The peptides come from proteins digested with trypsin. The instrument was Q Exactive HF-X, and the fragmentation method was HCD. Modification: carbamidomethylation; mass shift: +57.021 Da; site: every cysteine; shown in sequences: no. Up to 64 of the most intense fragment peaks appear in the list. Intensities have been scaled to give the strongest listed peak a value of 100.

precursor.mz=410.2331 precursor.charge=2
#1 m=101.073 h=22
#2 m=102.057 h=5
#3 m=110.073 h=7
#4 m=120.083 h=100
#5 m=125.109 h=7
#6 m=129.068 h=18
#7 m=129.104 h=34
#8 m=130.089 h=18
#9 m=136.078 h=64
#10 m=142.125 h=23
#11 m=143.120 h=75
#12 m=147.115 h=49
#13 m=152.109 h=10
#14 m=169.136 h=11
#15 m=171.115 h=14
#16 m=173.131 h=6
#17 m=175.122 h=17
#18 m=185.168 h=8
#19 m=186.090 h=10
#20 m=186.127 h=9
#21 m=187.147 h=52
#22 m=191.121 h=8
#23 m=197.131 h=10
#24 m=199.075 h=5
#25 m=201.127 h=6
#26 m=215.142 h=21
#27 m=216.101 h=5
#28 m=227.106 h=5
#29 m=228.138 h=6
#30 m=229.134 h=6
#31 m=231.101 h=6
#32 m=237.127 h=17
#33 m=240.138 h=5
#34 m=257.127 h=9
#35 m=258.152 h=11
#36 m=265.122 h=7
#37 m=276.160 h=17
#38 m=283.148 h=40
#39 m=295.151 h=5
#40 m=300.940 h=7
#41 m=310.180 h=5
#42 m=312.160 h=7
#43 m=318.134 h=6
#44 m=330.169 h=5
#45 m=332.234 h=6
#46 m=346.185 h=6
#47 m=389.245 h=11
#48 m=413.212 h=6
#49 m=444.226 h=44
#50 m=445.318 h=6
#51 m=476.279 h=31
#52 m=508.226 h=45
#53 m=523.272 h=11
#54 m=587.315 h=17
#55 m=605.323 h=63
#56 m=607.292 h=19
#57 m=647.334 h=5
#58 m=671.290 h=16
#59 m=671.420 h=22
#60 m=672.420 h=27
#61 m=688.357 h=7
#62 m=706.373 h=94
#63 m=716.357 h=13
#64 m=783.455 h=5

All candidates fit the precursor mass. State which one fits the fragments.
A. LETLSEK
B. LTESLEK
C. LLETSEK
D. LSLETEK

Option B.

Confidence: confident
Annotated peaks:
- 102.06: imm E
- 129.10: y(1)-H2O
- 130.09: y(1)-NH3
- 147.12: y(1)
- 187.15: a(2)
- 197.13: b(2)-H2O
- 215.14: b(2)
- 258.15: y(2)-H2O
- 276.16: y(2)
- 312.16: int. ESL-H2O
- 318.13: int. TES
- 330.17: int. ESL
- 389.25: y(3)
- 413.21: b(4)-H2O
- 476.28: y(4)
- 587.32: y(5)-H2O
- 605.32: y(5)
- 688.36: y(6)-H2O
- 706.37: y(6)
Probably mixed in: GLGAGAQPEIGKK/3 at m/z 409.24, with b(2) 171.12, b(3) 228.14, y(3) 332.23, y(4) 445.32, y(6) 671.42